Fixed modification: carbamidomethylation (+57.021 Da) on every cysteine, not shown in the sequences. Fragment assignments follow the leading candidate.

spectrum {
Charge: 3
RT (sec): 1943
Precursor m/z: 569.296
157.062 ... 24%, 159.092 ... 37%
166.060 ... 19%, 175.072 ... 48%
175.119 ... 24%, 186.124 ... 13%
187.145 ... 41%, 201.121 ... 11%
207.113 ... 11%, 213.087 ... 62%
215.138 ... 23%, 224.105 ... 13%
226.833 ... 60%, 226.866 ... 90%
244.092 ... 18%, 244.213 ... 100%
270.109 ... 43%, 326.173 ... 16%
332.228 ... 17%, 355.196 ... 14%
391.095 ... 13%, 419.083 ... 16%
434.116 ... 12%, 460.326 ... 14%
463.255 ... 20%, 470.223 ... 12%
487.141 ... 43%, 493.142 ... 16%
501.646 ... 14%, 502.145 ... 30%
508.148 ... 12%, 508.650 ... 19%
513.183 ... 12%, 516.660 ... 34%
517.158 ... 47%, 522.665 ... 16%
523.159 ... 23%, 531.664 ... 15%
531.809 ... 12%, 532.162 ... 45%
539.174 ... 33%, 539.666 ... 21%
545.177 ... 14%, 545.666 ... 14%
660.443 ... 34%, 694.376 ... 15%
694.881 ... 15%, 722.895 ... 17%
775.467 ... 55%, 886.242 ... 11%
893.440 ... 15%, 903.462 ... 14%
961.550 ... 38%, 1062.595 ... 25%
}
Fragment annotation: 157.06 [b2-H2O]; 159.09 [W immonium]; 175.07 [b2]; 244.09 [b3-H2O]; 270.11 [internal GPD]; 326.17 [internal PDL]; 332.23 [y3]; 460.33 [y4]; 531.81 [y9(2+)]; 660.44 [y6]; 694.38 [y12(2+)]; 694.88 [y12(2+) isotope]; 722.90 [y13(2+)]; 775.47 [y7]; 961.55 [y8]; 1062.60 [y9]
First choice: SSSGPDLTWN(deam)SLKGKK
Probability correct: 99%
Mods: deamidation on N10
Molecular formula: C74H120N20O26
Calculated mass: 1704.8683 Da
Explained intensity: 30%
Bonds covered: 9 of 15
Protein's organism: Equus caballus
Measured neutral mass: 1704.866 Da

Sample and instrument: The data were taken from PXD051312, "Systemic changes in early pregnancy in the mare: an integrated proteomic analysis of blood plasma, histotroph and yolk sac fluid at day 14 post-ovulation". The sample under study is from Equus caballus. The study examines systemic proteome changes in early equine pregnancy by comparing blood plasma from pregnant and non-pregnant Thoroughbred mares at day 14 after ovulation. Plasma results were aligned with proteomes of uterine fluid (histotroph) and conceptus yolk sac fluid from 14-day pregnant mares. Sample details: health: non-pregnant; time: day 14 post-ovulation. Digestion: trypsin. Fragmentation method: HCD.